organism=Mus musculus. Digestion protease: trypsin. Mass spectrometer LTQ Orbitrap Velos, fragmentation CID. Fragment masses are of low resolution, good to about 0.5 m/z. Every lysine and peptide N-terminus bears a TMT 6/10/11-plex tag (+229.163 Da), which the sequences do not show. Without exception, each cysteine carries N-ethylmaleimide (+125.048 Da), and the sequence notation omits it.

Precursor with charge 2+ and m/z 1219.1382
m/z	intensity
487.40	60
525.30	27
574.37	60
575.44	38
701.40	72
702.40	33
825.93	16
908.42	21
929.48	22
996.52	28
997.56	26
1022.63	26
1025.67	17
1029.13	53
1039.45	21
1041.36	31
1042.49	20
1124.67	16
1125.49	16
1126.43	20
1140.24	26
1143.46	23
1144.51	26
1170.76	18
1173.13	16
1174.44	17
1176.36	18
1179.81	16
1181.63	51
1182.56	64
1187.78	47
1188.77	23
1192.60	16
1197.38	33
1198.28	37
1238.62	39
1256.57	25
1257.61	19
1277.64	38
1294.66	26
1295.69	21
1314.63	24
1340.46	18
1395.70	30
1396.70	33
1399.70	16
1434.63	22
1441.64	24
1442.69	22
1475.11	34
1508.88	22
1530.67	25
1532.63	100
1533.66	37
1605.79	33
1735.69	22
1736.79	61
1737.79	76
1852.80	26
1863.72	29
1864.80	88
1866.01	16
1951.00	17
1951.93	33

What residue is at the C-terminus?
Lysine, i.e. K.

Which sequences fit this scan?
AADVDCLTLGQYMQPTK
Confidence: 99%

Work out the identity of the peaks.
b(3) at 487.40, y(3) at 574.37, b(5) at 701.40, b(6) at 929.48, y(6) at 996.52, b(7) at 1042.49, y(7) at 1124.67, b(8) at 1143.46, y(8) at 1181.63, b(9)-H2O at 1238.62, b(9) at 1256.57, b(9) isotope at 1257.61, y(9)-NH3 at 1277.64, y(9) at 1294.66, y(9) isotope at 1295.69, y(10) at 1395.70, b(11) at 1441.64, b(11) isotope at 1442.69, y(11) at 1508.88, b(13) at 1735.69, y(12) at 1736.79, y(12) isotope at 1737.79, b(14) at 1863.72, y(14) at 1951.00

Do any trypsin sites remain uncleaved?
None were missed.

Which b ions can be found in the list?
b3, b5, b6, b7, b8, b9, b11, b13 and b14.

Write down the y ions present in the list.
y3, y6, y7, y8, y9, y10, y11, y12 and y14.